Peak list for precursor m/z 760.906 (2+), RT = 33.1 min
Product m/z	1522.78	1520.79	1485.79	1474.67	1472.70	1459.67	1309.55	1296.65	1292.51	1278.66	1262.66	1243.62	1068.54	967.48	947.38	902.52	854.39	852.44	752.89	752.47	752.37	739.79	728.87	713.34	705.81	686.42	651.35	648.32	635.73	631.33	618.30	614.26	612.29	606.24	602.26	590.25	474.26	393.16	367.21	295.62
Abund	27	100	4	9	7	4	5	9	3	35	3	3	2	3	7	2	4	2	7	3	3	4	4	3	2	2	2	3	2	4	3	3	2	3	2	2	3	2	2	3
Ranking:
1. NKPLTLSNYQTNK [75%]
Precursor neutral mass: 1519.797 Da
Matched peaks: 631.33 y11-NH3++ | 854.39 y7 | 967.48 y8 | 1068.54 y9 | 1243.62 b11-NH3 | 1278.66 y11

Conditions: Biological source: Homo sapiens. Conditions of this sample: material: esophageal biopsy. Proteolytic enzyme: trypsin. Note that the instrument was timsTOF Pro 2.